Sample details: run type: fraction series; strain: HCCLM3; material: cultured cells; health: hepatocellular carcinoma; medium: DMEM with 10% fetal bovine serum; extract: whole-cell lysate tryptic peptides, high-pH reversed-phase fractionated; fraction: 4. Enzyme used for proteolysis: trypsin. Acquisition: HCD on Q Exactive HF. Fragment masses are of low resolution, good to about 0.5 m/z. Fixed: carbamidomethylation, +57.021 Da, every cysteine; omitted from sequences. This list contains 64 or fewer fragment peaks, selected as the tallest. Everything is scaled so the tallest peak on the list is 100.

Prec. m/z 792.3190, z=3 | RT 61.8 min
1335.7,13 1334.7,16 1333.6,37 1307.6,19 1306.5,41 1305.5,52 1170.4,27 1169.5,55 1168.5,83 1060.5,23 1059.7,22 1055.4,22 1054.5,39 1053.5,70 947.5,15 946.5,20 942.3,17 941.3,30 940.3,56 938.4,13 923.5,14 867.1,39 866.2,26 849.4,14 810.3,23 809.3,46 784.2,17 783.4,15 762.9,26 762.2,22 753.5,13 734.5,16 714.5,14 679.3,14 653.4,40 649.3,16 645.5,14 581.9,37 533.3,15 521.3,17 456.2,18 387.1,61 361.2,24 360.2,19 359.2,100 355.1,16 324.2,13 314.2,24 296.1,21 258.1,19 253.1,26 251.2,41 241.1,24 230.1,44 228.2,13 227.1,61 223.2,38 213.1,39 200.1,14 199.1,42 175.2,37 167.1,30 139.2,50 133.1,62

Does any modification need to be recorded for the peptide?
No, there is none to report.

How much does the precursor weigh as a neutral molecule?
It is 2373.935 Da, since (m/z − 1.00728) × 3 gives that value.

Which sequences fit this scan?
  CPPECPESLHDLMCQCWR (prob. 99%)

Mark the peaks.
a1 at 133.1, y1 at 175.2, a2 at 230.1, b2 at 258.1, b3 at 355.1, y2 at 361.2, a4 at 456.2, y3 at 521.3, y4 at 649.3, y9++ at 653.4, y11++ at 753.5, b13++ at 784.2, y5 at 809.3, y5 isotope at 810.3, y13++ at 866.2, y6 at 940.3, y6 isotope at 941.3, y14++ at 946.5, y7 at 1053.5, y7 isotope at 1054.5, y16++ at 1059.7, y8 at 1168.5, y8 isotope at 1169.5, y9 at 1305.5, y9 isotope at 1306.5

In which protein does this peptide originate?
Proto-oncogene tyrosine-protein kinase Src (SRC, P12931), residues 486 to 503.

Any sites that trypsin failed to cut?
Missed sites: 0.